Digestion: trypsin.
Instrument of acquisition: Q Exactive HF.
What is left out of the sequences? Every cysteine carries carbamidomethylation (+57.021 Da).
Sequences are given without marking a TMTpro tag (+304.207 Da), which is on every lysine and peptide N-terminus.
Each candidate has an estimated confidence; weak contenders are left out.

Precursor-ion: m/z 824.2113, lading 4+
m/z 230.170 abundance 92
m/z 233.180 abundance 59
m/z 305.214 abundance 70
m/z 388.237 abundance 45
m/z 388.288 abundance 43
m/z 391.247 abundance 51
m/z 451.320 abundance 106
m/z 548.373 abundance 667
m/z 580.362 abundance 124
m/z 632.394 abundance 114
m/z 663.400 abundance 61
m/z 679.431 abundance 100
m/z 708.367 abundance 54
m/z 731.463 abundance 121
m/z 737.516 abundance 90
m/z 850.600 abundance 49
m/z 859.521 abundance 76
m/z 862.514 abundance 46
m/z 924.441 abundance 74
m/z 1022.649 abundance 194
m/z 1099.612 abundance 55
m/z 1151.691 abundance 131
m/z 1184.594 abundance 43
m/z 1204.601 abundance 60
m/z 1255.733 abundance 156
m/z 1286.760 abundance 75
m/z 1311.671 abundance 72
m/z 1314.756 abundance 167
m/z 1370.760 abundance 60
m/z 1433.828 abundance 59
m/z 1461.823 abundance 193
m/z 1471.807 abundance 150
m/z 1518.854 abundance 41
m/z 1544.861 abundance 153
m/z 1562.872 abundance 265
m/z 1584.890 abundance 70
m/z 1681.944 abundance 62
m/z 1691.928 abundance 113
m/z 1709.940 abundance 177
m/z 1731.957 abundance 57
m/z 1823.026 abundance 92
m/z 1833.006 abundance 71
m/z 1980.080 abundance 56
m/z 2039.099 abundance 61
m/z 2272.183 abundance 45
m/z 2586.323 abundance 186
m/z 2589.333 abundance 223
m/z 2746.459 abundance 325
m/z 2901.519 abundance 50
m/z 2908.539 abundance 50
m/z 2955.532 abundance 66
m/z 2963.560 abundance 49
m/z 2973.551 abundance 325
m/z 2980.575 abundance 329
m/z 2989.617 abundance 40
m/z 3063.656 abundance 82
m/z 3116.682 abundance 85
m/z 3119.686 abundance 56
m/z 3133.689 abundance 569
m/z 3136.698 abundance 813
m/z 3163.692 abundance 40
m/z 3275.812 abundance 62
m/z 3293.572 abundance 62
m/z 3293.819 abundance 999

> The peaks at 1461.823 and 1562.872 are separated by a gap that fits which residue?
The two peaks differ by 101.049; this matches threonine (T), residue mass 101.048.

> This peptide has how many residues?
The peptide is 17 residues long.

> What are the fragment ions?
- 451.320: y1 +K
- 548.373: y2 +P
- 663.400: y3 +D
- 1255.733: y5 +CK
- 1370.760: y6 +D
- 1471.807: y7 +T
- 1584.890: y8 +I
- 1731.957: y9 +F
- 1833.006: y10 +T
- 1980.080: y11 +F
- 2272.183: y13 +EY
- 737.516: b1 +K
- 850.600: b2 +I
- 1022.649: b4 +GD
- 1151.691: b5 +E
- 1314.756: b6 +Y
- 1461.823: b7 +F
- 1562.872: b8 +T
- 1709.940: b9 +F
- 1823.026: b10 +I
- 2039.099: b12 +TD
- 2746.459: b15 +CKD
- 1544.861: b8-H2O
- 1691.928: b9-H2O
- 1286.760: a6
- 1433.828: a7
- 1681.944: a9
- 3293.819: parent
- 708.367: int DCK
- 305.214: tag ion

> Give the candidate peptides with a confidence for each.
{"KIGDEYFTFITDCKDPK": "99%"}
Apparently also in the isolation window: DVIVQDDDVDCTLVEK (3+), giving y2 580.362, b3 632.394, y3 679.431, b4 731.463, b5 859.521, b8 1204.601